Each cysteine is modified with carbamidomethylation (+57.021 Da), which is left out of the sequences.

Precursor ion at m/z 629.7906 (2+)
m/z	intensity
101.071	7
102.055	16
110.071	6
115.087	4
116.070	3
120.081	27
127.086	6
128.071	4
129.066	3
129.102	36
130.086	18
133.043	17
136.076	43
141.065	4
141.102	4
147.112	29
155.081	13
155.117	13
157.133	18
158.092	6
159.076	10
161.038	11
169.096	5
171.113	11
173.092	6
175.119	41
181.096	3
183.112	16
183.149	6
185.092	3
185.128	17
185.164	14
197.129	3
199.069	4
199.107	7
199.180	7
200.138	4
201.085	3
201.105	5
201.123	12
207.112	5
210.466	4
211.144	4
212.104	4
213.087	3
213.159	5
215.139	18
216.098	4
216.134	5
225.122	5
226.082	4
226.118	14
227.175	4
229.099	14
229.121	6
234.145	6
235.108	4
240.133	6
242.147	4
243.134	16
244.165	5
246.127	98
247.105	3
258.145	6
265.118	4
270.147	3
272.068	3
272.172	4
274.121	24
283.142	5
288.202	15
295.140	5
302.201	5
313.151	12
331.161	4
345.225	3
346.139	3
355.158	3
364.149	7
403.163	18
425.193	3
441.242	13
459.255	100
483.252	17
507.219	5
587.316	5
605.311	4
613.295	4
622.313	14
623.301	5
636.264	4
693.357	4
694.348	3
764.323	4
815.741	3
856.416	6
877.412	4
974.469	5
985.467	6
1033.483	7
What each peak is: {"y1 +K": 147.112, "y2 +S": 234.145, "y5 +PGA": 459.255, "y6 +Y": 622.313, "y7 +A": 693.357, "y8 +Y": 856.416, "y9 +E": 985.467, "b2 +CL": 274.121, "b3 +E": 403.163, "y1-H2O": 129.102, "y1-NH3": 130.086, "y2-H2O": 216.134, "y5-H2O": 441.242, "a1": 133.043, "a2": 246.127, "GAS internal": 216.098, "PGA internal": 226.118, "PGAS internal": 313.151, "EYA-H2O internal": 346.139, "EYA internal": 364.149, "Imm-E": 102.055, "Imm-Y": 136.076}
Top hit: CLEYAYPGASK [firm, 99%]
Modified residues: only the fixed ones; Calculated mass: 1257.5700 Da; Intensity explained: 47%; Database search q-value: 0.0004; Neutral mass: 1257.567 Da

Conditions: Source species: Phaeodactylum tricornutum. The study provides a reference proteome of the model diatom Phaeodactylum tricornutum under nitrogen shortage. Cells were grown for 7 days in triplicate flasks in nitrogen-rich (10N10P) or nitrate-free (00N10P) artificial seawater medium, and proteomes were compared by label-free quantitative proteomics. Recorded for this sample: strain: Pt1 CCMP2561; material: cells; time: 7 days. Enzymatic digestion was performed using trypsin. Fragmentation by HCD; spectra measured on Q Exactive HF.